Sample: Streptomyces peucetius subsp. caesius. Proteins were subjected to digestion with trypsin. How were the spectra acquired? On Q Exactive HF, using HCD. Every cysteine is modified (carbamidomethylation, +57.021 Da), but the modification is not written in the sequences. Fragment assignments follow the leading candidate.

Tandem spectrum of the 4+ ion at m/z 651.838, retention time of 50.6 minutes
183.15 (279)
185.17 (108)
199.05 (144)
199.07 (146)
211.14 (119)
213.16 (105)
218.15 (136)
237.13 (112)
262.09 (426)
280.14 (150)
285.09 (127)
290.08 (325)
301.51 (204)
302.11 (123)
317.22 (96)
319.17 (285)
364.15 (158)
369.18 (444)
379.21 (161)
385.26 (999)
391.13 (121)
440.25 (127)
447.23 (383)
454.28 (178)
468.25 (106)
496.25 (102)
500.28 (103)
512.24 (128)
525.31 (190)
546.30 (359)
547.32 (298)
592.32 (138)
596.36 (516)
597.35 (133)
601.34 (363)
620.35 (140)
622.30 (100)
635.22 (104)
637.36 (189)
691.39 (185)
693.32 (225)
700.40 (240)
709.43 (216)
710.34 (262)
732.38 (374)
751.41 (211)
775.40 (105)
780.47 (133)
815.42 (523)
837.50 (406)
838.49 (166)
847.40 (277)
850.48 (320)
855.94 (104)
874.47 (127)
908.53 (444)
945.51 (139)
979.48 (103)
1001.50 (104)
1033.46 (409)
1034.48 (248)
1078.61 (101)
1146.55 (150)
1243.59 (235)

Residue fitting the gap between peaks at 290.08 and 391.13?
Measured gap 101.05 versus residue mass 101.05: a match to threonine (T).

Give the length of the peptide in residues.
The peptide is 25 residues long.

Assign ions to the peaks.
218.15 is y2, 262.09 is a2, 280.14 is int. AAH, 290.08 is b2, 317.22 is y3, 364.15 is int. TDF, 379.21 is int. AAHV, 391.13 is b3, 454.28 is y4, 525.31 is y5, 596.36 is y6, 635.22 is b5-H2O, 700.40 is y21^3, 709.43 is y7, 780.47 is y8, 837.50 is y9, 908.53 is y10

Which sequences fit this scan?
CETDFVAKGDKFQAVAGALAAHVAK
Confidence: confident, 99%

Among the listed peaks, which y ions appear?
y2, y3, y4, y5, y6, y7, y8, y9, y10 and y21.

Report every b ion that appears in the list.
b2 and b3.

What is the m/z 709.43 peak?
It is y7 at m/z 709.43: the last 7 residues (LAAHVAK), charge 1+.

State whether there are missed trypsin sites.
The chain stayed uncut after K8 and K11, which makes 2.